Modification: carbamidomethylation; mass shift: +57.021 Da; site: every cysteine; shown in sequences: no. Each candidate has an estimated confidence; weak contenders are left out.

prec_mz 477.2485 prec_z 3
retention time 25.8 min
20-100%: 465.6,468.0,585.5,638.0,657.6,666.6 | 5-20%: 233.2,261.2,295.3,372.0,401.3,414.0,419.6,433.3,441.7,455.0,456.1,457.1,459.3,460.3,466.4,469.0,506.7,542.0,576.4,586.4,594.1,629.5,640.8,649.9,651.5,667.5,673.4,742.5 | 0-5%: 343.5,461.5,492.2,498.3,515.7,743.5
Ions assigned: 585.5 is y12^2 | 666.6 is y13^2 | 742.5 is y7 | 233.2 is a2 | 542.0 is y11^2 | 576.4 is y12-18^2 | 372.0 is y7^2 | 261.2 is b2 | 594.1 is b12^2 | 492.2 is b5 | 498.3 is y10^2 | 343.5 is y6^2 | 743.5 is y7 M+1
Candidate: PYSSGPVGSEKPPK (prob. 99%)
Formula: C64H100N16O21
Monoisotopic mass: 1428.7249 Da
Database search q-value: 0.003
Protein: Kalirin (Kalrn, A2CG49)
Measured neutral mass: 1428.724 Da

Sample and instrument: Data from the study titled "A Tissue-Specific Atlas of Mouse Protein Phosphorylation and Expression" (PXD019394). The sample is from Mus musculus. Recorded for this sample: run type: fraction series; material: brain; extract: whole proteome, in-gel tryptic digest; fraction: 2. Proteins were cut into peptides with trypsin. The instrument was LTQ Orbitrap, and the fragmentation method was CID. Low-resolution MS/MS; allow 0.5 m/z on fragment masses.